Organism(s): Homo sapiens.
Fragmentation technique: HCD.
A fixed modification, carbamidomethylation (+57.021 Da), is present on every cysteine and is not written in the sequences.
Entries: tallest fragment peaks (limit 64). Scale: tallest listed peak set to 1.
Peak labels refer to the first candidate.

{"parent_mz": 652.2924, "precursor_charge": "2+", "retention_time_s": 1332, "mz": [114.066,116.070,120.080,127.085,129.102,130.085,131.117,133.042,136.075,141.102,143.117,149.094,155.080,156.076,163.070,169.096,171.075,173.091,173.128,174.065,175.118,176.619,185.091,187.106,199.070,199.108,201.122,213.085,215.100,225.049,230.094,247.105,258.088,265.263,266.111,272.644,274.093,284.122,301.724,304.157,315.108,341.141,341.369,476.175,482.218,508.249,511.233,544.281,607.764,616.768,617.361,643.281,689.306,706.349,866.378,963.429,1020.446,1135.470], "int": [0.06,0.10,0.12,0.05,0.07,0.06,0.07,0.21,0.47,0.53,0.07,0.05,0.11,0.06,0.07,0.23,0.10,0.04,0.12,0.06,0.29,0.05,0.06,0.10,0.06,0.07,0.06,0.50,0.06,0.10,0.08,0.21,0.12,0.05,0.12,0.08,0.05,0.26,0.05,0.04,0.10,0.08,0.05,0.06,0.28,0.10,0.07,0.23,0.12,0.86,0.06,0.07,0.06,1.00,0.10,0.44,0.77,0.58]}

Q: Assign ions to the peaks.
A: Imm-F (120.08), internal GP-CO (127.09), Imm-C(cam) (133.04), a2 (141.10), internal GP (155.08), b2 (169.10), y1 (175.12), internal PD-CO (185.09), internal PT (199.11), internal PD (213.09), internal PC-CO (230.09), internal PC (258.09), b3-H2O (266.11), b3 (284.12), y2 (304.16), internal GPC (315.11), b4 (341.14), y8++ (482.22), y4 (508.25), y11-H2O++ (607.76), y11++ (616.77), precursor-H2O++ (643.28), y6 (706.35), y7 (866.38), y8 (963.43), y9 (1020.45), y10 (1135.47)

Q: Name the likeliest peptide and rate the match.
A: APDGPCPTGFER (99%)

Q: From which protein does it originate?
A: Latent-transforming growth factor beta-binding protein 4 (LTBP4, Q8N2S1), residues 339 to 350.

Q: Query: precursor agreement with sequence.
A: Calculation gives m/z 652.2904, hence an error of +3.0 ppm.

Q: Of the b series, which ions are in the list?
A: b2, b3 and b4.